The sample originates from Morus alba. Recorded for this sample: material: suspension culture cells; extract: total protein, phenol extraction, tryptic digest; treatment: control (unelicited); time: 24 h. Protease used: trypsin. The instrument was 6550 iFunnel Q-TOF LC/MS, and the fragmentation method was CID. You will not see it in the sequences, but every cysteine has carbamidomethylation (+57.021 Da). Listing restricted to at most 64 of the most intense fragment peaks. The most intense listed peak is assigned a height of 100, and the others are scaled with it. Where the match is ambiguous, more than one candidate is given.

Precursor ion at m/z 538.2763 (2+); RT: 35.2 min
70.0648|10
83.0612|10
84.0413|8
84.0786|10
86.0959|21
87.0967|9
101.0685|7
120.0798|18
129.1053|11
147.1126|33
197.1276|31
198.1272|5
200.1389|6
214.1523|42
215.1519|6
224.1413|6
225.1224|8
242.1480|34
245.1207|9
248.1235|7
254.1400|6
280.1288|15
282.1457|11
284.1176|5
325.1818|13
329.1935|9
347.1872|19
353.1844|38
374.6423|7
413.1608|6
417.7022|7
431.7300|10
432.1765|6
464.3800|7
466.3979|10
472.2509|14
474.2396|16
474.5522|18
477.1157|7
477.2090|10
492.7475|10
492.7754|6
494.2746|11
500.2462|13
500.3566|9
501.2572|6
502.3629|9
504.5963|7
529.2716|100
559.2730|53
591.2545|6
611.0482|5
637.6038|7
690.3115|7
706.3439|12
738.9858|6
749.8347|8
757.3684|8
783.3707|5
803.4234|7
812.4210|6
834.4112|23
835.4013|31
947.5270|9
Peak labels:
70.0648	imm P
86.0959	imm L/I
120.0798	imm F
147.1126	y1
214.1523	a2
224.1413	b2-18
225.1224	b2-17
242.1480	b2
282.1457	b3-17
347.1872	y3
353.1844	b4-17
417.7022	y8^2
474.2396	y9^2
500.2462	b5-17
529.2716	precursor-18^2
559.2730	y5
706.3439	y6
783.3707	b8-17
834.4112	y8
Proposed peptide: QIGAFPDAEK
Probability correct: 99%
Formula: C48H74N12O16 | Theoretical neutral mass: 1074.5346 Da | Share of listed intensity explained: 53% | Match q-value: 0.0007 | Protein match: 60S ribosomal protein L4 (L484_003849, W9S2S7) | Observed mass: 1074.538 Da | Order not shown by the fragments: G3-A4, P6-D7, A8-E9